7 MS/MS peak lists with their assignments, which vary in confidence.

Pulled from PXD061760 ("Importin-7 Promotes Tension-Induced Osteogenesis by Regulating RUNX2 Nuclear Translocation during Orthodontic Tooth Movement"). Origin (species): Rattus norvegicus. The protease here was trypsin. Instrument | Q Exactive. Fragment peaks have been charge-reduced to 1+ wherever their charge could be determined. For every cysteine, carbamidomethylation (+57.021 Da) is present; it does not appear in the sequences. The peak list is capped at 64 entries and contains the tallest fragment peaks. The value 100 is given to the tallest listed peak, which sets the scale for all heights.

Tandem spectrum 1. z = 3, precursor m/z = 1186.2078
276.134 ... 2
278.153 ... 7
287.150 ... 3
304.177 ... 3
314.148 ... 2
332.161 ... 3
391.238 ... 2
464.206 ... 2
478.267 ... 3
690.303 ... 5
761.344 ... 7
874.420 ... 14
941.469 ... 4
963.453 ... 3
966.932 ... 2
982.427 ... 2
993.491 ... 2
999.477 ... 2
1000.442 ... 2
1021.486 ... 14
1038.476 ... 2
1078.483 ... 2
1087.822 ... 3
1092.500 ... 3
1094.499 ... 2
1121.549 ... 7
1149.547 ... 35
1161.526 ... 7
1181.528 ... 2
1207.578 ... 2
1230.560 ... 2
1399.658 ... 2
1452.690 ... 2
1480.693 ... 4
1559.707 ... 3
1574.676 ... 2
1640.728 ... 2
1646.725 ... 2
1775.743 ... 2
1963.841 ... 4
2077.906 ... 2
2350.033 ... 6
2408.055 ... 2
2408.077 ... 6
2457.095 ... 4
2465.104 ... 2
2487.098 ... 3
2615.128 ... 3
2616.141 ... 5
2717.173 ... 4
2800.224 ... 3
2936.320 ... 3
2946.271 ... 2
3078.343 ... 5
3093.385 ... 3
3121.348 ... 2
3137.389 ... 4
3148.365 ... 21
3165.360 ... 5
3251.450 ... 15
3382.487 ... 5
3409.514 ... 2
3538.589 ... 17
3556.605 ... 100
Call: FRCPEALFQPSFLGMESCGIHETTFNSIMK, carrying a sodium ion in place of a proton (+21.982 Da) at an undetermined site
ID confidence: 0.90
Fragment assignments: 276.13 (internal-FQ) | 278.15 (y2) | 287.15 (b2-NH3) | 304.18 (b2) | 314.15 (internal-PSF-H2O) | 332.16 (internal-PSF) | 391.24 (y3) | 464.21 (b3) | 478.27 (y4) | 690.30 (b5) | 761.34 (b6) | 874.42 (b7) | 941.47 (y8) | 982.43 (y17 2+) | 993.49 (a8) | 999.48 (b17 2+) | 1021.49 (b8) | 1092.50 (y9) | 1121.55 (a9) | 1149.55 (b9) | 1399.66 (y12) | 1480.69 (b12) | 1559.71 (y13) | 1574.68 (b27-H2O 2+) | 1646.73 (y14) | 1775.74 (y15) | 1963.84 (y17) | 2408.08 (y21) | 2465.10 (b21) | 2616.14 (b22) | 2717.17 (b23) | 2800.22 (b24-H2O) | 3093.39 (y27) | 3148.37 (b27-H2O) | 3409.51 (y29) | 3556.61 (p)

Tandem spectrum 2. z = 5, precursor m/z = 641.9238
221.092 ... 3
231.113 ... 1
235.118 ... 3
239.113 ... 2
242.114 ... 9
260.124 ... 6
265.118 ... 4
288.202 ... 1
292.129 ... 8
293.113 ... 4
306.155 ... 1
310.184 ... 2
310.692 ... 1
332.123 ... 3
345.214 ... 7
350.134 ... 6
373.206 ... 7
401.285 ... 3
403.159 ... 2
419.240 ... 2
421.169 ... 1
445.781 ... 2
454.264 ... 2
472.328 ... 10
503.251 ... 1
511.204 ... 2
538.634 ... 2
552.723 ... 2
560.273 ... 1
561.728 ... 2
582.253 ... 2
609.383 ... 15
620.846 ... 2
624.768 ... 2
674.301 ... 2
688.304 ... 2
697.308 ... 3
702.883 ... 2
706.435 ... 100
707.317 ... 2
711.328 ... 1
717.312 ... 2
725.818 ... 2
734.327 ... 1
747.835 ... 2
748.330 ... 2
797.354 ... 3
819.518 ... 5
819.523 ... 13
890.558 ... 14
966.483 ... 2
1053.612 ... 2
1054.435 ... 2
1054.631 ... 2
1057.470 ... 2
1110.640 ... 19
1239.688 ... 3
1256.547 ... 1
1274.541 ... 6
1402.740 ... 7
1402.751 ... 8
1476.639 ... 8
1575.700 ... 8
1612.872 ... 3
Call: TTGIVMDSGDGVTHTVPIYEGYALPHAILR with a sodium ion in place of a proton (+21.982 Da) (unlocalised)
ID confidence: 0.90
Fragment assignments: 221.09 (internal-GY) | 235.12 (internal-PH) | 239.11 (internal-TH) | 242.11 (b3-H2O) | 260.12 (b3) | 265.12 (internal-YE-CO) | 288.20 (y2) | 292.13 (internal-GYA) | 293.11 (internal-YE) | 306.16 (internal-PHA) | 332.12 (internal-YEG-H2O) | 345.21 (y6-NH3 2+) | 350.13 (internal-YEG) | 373.21 (b4) | 401.29 (y3) | 419.24 (internal-ALPH) | 421.17 (internal-EGYA) | 445.78 (y8 2+) | 454.26 (b5-H2O) | 472.33 (y4) | 503.25 (internal-PIYE) | 560.27 (internal-PIYEG) | 609.38 (y5) | 688.30 (b14-H2O 2+) | 697.31 (b14 2+) | 706.44 (y6) | 747.84 (b15 2+) | 748.33 (b15 2+ isotope) | 797.35 (b16 2+) | 819.52 (y7) | 890.56 (y8) | 1053.61 (y9) | 1110.64 (y10) | 1239.69 (y11) | 1256.55 (b13) | 1402.75 (y12) | 1476.64 (b15-H2O) | 1575.70 (b16-H2O) | 1612.87 (y14)

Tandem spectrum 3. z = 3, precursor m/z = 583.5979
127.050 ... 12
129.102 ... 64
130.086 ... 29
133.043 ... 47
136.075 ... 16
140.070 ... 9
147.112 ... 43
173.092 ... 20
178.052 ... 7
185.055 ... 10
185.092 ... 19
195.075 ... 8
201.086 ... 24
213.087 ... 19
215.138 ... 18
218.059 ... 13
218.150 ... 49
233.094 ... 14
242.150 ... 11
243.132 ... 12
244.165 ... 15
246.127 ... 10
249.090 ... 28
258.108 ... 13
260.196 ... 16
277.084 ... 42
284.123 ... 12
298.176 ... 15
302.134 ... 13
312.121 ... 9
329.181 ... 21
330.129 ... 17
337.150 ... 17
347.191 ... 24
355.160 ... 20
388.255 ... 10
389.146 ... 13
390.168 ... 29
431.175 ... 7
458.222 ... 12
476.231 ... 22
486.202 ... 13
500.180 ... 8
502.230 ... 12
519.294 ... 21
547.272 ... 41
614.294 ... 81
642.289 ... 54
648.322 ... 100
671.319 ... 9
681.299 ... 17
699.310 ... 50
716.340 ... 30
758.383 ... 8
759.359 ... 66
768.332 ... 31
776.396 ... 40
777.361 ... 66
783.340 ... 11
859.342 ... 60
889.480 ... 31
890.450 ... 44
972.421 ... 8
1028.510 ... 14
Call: KMED[Dehydrated]GVGCLETAEEAK
ID confidence: 0.70
Runners-up: KME[Dehydrated]DGVGCLETAEEAK 0.20
Fragment assignments for the first candidate: 129.10 (y1-H2O) | 130.09 (y1-NH3) | 133.04 (imm. C(cam)) | 147.11 (y1) | 173.09 (internal-TA) | 201.09 (internal-AE) | 215.14 (internal-LE-CO) | 218.06 (internal-GC) | 218.15 (y2) | 243.13 (internal-LE) | 284.12 (internal-ETA-H2O) | 302.13 (internal-ETA) | 312.12 (internal-AEE-H2O) | 329.18 (y3-H2O) | 330.13 (internal-AEE) | 347.19 (y3) | 431.18 (internal-ETAE) | 458.22 (y4-H2O) | 476.23 (y4) | 486.20 (b4) | 547.27 (y5) | 614.29 (a6) | 642.29 (b6) | 648.32 (y6) | 671.32 (a7) | 681.30 (b7-H2O) | 699.31 (b7) | 759.36 (y7-H2O) | 777.36 (y7) | 859.34 (b8) | 890.45 (y8) | 972.42 (b9)

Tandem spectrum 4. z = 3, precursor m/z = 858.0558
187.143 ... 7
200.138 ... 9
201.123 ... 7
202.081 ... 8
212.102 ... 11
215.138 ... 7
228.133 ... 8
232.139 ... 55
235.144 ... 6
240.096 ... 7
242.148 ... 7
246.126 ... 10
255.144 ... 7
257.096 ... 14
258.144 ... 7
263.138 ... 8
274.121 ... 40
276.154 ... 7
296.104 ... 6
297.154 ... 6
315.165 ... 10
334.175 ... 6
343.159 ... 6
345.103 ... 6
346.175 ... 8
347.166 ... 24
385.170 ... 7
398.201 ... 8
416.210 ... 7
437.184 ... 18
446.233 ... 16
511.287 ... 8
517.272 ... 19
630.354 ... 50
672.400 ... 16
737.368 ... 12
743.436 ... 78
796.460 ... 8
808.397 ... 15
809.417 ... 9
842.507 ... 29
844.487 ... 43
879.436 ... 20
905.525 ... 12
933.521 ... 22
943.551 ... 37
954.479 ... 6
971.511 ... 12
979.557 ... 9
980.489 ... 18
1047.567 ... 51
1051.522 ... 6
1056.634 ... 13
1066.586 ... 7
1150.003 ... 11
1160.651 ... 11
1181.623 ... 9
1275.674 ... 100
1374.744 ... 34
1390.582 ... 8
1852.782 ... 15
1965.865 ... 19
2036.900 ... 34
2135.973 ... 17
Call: LCYVALDFEQEMATAASSSSLEK with a sodium ion in place of a proton (+21.982 Da); the site is not settled
ID confidence: 0.90
Fragment assignments: 246.13 (a2) | 258.14 (y2-H2O) | 274.12 (b2) | 276.15 (y2) | 315.17 (internal-ATAA) | 334.18 (internal-YVA) | 437.18 (b3) | 737.37 (y7) | 808.40 (y8) | 879.44 (y9) | 980.49 (y10) | 1051.52 (y11) | 1390.58 (b11) | 1852.78 (y17) | 1965.87 (y18) | 2036.90 (y19) | 2135.97 (y20)

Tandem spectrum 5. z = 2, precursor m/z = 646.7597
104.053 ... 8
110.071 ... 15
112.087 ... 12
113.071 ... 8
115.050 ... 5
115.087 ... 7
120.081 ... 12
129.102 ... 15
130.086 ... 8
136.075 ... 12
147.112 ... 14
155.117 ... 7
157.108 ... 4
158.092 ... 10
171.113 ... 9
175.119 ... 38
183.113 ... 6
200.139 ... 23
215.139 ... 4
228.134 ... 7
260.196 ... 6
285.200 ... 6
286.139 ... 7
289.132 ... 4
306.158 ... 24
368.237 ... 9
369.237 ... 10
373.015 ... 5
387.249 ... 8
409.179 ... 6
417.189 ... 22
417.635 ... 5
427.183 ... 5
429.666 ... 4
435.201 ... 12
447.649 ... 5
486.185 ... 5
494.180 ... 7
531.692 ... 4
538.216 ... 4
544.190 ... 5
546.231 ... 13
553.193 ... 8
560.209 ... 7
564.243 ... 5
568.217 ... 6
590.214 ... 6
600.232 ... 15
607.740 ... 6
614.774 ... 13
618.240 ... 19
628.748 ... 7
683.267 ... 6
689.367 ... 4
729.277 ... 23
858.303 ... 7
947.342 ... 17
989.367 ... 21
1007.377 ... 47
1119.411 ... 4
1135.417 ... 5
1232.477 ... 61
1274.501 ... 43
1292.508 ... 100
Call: LGDLYEEEMR + a calcium ion in place of two protons (+37.947 Da) (site open)
ID confidence: 0.90
Fragment assignments: 104.05 (imm. M) | 112.09 (imm. R-NH3) | 136.08 (imm. Y) | 157.11 (y1-H2O) | 158.09 (y1-NH3) | 171.11 (b2) | 175.12 (y1) | 286.14 (b3) | 289.13 (y2-NH3) | 306.16 (y2) | 417.19 (y3-H2O) | 435.20 (y3) | 447.65 (y6 2+) | 546.23 (y4-H2O) | 553.19 (y8-NH3 2+) | 564.24 (y4) | 590.21 (y9 2+) | 729.28 (b6) | 989.37 (y7-H2O) | 1007.38 (y7) | 1292.51 (p)

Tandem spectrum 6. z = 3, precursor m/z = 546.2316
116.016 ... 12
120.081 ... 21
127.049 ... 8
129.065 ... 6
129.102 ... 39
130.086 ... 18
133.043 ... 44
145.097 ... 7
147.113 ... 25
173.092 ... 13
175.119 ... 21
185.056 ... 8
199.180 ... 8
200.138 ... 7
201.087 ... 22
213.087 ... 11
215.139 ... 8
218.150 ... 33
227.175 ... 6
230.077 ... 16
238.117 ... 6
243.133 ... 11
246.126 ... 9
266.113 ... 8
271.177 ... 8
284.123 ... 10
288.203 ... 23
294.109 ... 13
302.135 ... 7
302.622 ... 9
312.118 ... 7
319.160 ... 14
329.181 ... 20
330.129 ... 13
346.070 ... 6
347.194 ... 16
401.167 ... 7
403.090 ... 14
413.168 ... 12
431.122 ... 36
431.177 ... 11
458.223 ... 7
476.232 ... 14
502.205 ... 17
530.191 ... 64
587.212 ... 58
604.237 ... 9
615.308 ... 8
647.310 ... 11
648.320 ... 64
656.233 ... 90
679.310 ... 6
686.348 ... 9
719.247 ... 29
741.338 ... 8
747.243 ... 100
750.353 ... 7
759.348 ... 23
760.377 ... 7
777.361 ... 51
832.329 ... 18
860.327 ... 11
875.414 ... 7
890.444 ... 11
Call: M[Oxidation]ED[Dehydrated]GVGCLETAEEAK
ID confidence: 0.70
Runners-up: M[Oxidation]E[Dehydrated]DGVGCLETAEEAK 0.20
Fragment assignments for the first candidate: 129.10 (y1-H2O) | 130.09 (y1-NH3) | 133.04 (imm. C(cam)) | 145.10 (internal-TA-CO) | 147.11 (y1) | 173.09 (internal-TA) | 200.14 (y2-H2O) | 201.09 (internal-AE) | 213.09 (b2-CH4SO) | 215.14 (internal-LE-CO) | 218.15 (y2) | 243.13 (internal-LE) | 284.12 (internal-ETA-H2O) | 302.14 (internal-ETA) | 312.12 (internal-AEE-H2O) | 329.18 (y3-H2O) | 330.13 (internal-AEE) | 347.19 (y3) | 401.17 (internal-AEEA) | 431.12 (b4) | 431.18 (internal-ETAE) | 458.22 (y4-H2O) | 476.23 (y4) | 530.19 (b5) | 587.21 (b6) | 648.32 (y6) | 719.25 (a7) | 747.24 (b7) | 759.35 (y7-H2O) | 777.36 (y7) | 832.33 (a8) | 860.33 (b8) | 890.44 (y8)

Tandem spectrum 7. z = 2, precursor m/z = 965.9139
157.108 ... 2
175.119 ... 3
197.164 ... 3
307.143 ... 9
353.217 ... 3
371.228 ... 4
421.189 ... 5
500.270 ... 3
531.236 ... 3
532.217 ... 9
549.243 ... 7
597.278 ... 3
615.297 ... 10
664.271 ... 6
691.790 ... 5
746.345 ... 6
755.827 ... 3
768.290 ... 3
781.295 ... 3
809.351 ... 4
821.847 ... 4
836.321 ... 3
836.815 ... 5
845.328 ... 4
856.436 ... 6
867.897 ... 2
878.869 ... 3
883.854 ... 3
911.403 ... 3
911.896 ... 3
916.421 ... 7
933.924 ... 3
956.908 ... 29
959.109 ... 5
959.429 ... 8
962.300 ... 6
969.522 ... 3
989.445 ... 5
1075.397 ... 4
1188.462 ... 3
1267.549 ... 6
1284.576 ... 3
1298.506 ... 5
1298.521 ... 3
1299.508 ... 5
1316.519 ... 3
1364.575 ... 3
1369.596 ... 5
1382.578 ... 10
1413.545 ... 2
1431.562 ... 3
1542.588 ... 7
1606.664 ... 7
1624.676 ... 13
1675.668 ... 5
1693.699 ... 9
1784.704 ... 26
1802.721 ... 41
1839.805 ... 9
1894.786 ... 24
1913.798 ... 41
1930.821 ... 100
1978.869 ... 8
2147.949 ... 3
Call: KLEEDQIIMEDQNCK, carrying a calcium ion in place of two protons (+37.947 Da) at an undetermined site
ID confidence: 0.90
Fragment assignments: 307.14 (y2) | 353.22 (b3-H2O) | 371.23 (b3) | 421.19 (y3) | 500.27 (b4) | 531.24 (y4-H2O) | 532.22 (y4-NH3) | 549.24 (y4) | 597.28 (b5-H2O) | 615.30 (b5) | 664.27 (y5) | 691.79 (b11 2+) | 755.83 (b12 2+) | 836.32 (y13-H2O 2+) | 836.82 (y13-NH3 2+) | 845.33 (y13 2+) | 856.44 (b7) | 883.85 (b14-H2O 2+) | 956.91 (p-H2O 2+) | 962.30 (y7) | 969.52 (b8) | 1075.40 (y8) | 1188.46 (y9) | 1267.55 (b10) | 1298.52 (y10-H2O) | 1299.51 (y10-NH3) | 1316.52 (y10) | 1364.58 (b11-H2O) | 1382.58 (b11) | 1413.55 (y11-H2O) | 1431.56 (y11) | 1542.59 (y12-H2O) | 1606.66 (b13-H2O) | 1624.68 (b13) | 1784.70 (b14) | 1802.72 (y14) | 1930.82 (p)